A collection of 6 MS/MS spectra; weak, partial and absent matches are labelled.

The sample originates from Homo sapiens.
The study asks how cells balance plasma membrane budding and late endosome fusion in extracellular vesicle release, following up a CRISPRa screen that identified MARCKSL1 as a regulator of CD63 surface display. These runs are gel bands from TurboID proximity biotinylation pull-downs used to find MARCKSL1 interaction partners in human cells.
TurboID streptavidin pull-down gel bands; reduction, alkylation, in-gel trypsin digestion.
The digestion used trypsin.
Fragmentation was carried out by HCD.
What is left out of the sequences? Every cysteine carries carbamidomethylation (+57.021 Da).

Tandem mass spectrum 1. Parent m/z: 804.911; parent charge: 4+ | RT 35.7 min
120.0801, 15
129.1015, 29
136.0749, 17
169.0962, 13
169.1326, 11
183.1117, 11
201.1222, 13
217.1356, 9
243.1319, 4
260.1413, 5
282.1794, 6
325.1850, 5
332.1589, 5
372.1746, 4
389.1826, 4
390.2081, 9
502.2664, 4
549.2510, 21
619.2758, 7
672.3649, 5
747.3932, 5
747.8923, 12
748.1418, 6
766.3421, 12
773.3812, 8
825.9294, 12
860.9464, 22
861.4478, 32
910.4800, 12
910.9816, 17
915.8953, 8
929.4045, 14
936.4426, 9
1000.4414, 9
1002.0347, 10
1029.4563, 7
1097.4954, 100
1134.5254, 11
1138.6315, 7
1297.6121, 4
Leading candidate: MKEIAEAYLGKTVTNAVVTVPAYFNDSQR via the M+1 peak [0.80]; alternatively MKEIAEAYLGKTVTN[Deamidated]AVVTVPAYFNDSQR [0.10]
Ions assigned (first sequence): 1097.4954 = y9; 861.4478 = b16^2 iso1; 860.9464 = b16^2; 549.2510 = y9^2; 910.9816 = b17^2 iso1; 136.0749 = imm. Y; 120.0801 = imm. F; 929.4045 = y7; 169.0962 = internal-PA; 201.1222 = internal-TV; 766.3421 = y6; 910.4800 = b17^2; 183.1117 = internal-TV-18; 390.2081 = y3; 936.4426 = b8; 1000.4414 = y8; 773.3812 = b7; 619.2758 = y5; 260.1413 = b2; 332.1589 = internal-PAY; 389.1826 = b3; 243.1319 = internal-EI; 1297.6121 = y11; 502.2664 = b4

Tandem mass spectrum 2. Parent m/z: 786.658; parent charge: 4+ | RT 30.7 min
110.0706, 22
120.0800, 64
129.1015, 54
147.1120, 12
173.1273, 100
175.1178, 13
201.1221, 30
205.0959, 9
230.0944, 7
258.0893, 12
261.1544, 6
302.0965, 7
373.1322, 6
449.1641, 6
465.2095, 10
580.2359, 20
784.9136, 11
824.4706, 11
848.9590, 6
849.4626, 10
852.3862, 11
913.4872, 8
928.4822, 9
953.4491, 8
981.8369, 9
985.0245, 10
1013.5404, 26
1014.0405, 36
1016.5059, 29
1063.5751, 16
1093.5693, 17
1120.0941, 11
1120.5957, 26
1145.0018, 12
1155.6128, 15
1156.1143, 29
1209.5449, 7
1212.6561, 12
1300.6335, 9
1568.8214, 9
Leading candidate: SIFGEDALANVSIEKPIHQGPDAAVTGHIR via the M+1 peak [0.40]; alternatively SIFGEDALAN[Deamidated]VSIEKPIHQGPDAAVTGHIR [0.35]; alternatively something unlisted [0.25]
Ions assigned (first sequence): 173.1273 = a2; 120.0800 = imm. F; 1014.0405 = y19^2 iso1; 201.1221 = b2; 1156.1143 = y22^2 iso1; 1120.5957 = y21^2 iso1; 1013.5404 = y19^2; 110.0706 = imm. H; 1093.5693 = y11; 1155.6128 = y22^2; 175.1178 = y1; 1120.0941 = y21^2; 824.4706 = y8; 784.9136 = y15^2; 849.4626 = y16^2 iso1; 205.0959 = internal-FG; 1300.6335 = b13-17; 1568.8214 = y15; 913.4872 = y17^2; 302.0965 = internal-GED; 373.1322 = internal-GEDA; 848.9590 = y16^2; 449.1641 = internal-FGED

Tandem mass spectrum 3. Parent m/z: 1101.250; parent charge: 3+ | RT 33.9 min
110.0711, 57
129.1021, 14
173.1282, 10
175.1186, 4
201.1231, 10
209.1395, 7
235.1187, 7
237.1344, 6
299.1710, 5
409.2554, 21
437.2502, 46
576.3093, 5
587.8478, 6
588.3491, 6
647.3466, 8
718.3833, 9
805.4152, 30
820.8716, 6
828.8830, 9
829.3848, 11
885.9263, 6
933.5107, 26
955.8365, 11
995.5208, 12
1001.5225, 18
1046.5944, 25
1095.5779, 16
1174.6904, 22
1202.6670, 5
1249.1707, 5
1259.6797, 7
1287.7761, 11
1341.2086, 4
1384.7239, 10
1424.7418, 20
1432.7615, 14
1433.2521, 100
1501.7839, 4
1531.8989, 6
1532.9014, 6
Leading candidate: SIVHPSYNSNTLN[Deamidated]NDIMLIKLKSAASLNSR [0.30]; alternatively SIVHPSYNSN[Deamidated]TLNNDIMLIKLKSAASLNSR [0.25]; alternatively SIVHPSYNSNTLNN[Deamidated]DIMLIKLKSAASLNSR [0.25]; alternatively SIVHPSYN[Deamidated]SNTLNNDIMLIKLKSAASLNSR [0.10]
Ions assigned (first sequence): 1433.2521 = y26^2; 110.0711 = imm. H; 437.2502 = b4; 805.4152 = y8; 933.5107 = y9; 1046.5944 = y10; 1174.6904 = y11; 409.2554 = a4; 1424.7418 = y26-17^2; 1001.5225 = y27^3; 1095.5779 = precursor-17^3; 829.3848 = b15^2; 1287.7761 = y12; 201.1231 = b2; 1384.7239 = y25^2; 173.1282 = a2; 718.3833 = y7; 647.3466 = y6; 235.1187 = internal-HP; 209.1395 = internal-VH-28; 1259.6797 = y23^2; 1532.9014 = y14 iso1; 588.3491 = y11^2 iso1; 237.1344 = internal-VH; 1531.8989 = y14; 820.8716 = b15-17^2; 587.8478 = y11^2; 885.9263 = b16^2; 576.3093 = y5; 1249.1707 = b22^2; 1341.2086 = y24^2; 1501.7839 = y27^2; 175.1186 = y1

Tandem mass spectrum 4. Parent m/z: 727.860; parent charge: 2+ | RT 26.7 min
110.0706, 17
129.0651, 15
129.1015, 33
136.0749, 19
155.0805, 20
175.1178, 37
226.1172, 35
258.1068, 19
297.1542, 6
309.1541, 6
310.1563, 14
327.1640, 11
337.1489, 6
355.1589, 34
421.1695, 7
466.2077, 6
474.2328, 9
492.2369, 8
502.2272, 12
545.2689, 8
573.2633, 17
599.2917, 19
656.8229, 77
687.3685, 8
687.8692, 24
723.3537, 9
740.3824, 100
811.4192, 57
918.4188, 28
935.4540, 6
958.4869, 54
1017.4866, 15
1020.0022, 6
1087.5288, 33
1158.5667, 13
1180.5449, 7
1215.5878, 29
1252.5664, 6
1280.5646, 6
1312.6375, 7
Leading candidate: AAPGAEFAPNK[Biotin]R [0.90]
Ions assigned: 740.3824 = y4; 656.8229 = y10^2; 811.4192 = y5; 958.4869 = y6; 175.1178 = y1; 226.1172 = internal-APG; 355.1589 = internal-PGAE; 1087.5288 = y7; 1215.5878 = y9; 155.0805 = internal-PG; 258.1068 = internal-GAE; 599.2917 = y9-18^2; 573.2633 = internal-PGAEFA; 129.0651 = internal-GA; 1158.5667 = y8; 502.2272 = internal-PGAEF; 723.3537 = y4-17; 1312.6375 = y10; 297.1542 = b4

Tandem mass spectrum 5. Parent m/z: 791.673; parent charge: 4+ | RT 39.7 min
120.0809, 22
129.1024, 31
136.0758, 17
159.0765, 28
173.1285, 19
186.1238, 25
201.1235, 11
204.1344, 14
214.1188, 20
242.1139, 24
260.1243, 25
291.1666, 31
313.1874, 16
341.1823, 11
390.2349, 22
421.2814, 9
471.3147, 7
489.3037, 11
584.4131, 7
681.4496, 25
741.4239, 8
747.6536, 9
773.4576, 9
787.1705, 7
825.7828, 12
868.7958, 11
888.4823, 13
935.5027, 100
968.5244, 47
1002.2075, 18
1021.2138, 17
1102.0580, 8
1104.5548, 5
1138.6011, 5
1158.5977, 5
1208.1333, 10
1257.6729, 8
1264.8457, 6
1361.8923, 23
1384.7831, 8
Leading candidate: TGTVSLEVRLLEASRAFEVSEN[Deamidated]GNLVVSGK via the M+1 peak [0.90]
Ions assigned: 935.5027 = y26^3; 968.5244 = y27^3; 291.1666 = y3; 129.1024 = y1-18; 159.0765 = b2; 260.1243 = b3; 186.1238 = y2-18; 242.1139 = b3-18; 390.2349 = y4; 120.0809 = imm. F; 173.1285 = internal-TV-28; 1002.2075 = y28^3; 1021.2138 = y29^3; 204.1344 = y2; 888.4823 = y9; 825.7828 = y23^3; 489.3037 = y5; 341.1823 = b4-18; 201.1235 = internal-TV; 868.7958 = y24^3; 773.4576 = y8; 1102.0580 = y21-17^2; 787.1705 = precursor-17^4; 1104.5548 = y11

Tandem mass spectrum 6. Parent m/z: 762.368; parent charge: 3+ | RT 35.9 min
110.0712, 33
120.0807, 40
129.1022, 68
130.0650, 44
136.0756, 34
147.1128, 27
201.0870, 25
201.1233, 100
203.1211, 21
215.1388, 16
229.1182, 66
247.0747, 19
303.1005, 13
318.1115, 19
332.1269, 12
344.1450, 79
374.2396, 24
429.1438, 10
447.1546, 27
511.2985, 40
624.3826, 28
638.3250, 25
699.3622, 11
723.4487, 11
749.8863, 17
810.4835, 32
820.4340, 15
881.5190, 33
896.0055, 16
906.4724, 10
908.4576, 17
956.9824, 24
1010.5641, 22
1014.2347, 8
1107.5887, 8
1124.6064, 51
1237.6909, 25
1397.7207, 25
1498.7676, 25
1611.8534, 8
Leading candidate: not identified